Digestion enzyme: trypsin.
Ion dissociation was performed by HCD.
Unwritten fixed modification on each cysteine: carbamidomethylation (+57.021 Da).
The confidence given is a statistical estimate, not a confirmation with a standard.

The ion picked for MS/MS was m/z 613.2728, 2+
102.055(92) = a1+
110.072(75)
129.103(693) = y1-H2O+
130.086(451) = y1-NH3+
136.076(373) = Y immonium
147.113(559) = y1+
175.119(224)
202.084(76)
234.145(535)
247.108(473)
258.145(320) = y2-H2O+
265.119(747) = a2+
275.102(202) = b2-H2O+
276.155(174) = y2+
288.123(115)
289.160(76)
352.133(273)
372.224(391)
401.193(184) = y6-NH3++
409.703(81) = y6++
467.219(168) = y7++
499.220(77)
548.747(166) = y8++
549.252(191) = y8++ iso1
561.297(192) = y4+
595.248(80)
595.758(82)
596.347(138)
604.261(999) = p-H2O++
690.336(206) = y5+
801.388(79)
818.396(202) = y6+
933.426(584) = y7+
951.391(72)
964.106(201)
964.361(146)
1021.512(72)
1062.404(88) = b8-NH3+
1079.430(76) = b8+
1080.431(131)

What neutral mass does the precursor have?
Applying (m/z − 1.00728) × 2 yields 1224.531 Da.

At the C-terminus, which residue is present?
Lysine [K].

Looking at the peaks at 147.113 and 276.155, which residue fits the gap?
The residue matching the gap of 129.042 is glutamate (E), residue mass 129.043.

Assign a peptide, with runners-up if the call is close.
EYDQEREEK [confident, 99%]

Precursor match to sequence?
Computed m/z 613.2702, giving +4.2 ppm error.

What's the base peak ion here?
The ion observed at m/z 604.261 is p-H2O++. It represents the whole peptide after loss of water.